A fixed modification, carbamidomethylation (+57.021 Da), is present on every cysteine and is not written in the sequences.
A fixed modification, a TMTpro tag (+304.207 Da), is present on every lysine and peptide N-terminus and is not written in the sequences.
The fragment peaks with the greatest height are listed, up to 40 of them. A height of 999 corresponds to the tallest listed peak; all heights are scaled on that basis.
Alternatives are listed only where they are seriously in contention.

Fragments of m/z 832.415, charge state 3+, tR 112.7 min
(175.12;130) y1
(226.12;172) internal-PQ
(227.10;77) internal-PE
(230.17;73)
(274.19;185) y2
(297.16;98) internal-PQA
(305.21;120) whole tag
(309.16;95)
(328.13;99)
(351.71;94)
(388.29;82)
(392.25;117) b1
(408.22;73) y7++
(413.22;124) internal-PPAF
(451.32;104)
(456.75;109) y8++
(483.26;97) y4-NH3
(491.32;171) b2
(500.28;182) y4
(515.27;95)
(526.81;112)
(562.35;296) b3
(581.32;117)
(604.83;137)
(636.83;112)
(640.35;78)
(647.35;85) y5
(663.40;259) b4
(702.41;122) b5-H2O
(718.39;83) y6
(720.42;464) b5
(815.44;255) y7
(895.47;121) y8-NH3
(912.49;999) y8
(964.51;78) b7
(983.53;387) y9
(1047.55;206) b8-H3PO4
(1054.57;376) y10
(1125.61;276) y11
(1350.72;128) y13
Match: SVATGPM(ox)T(ph)PQAAAPPAFPEVR
Certainty: very strong
Modifications: oxidation on M7 and phosphorylation on T8; Share of listed intensity explained: 83%; Bond coverage: 17 of 20; Source protein: G protein-regulated inducer of neurite outgrowth 1 (GPRIN1, Q7Z2K8); Neutral mass: 2494.223 Da

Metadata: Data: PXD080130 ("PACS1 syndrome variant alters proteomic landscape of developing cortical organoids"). The sample was prepared from Homo sapiens. Experimental condition: material: cortical organoids. Proteolysis was carried out with trypsin. MS/MS on Orbitrap Fusion Lumos, fragmentation by HCD.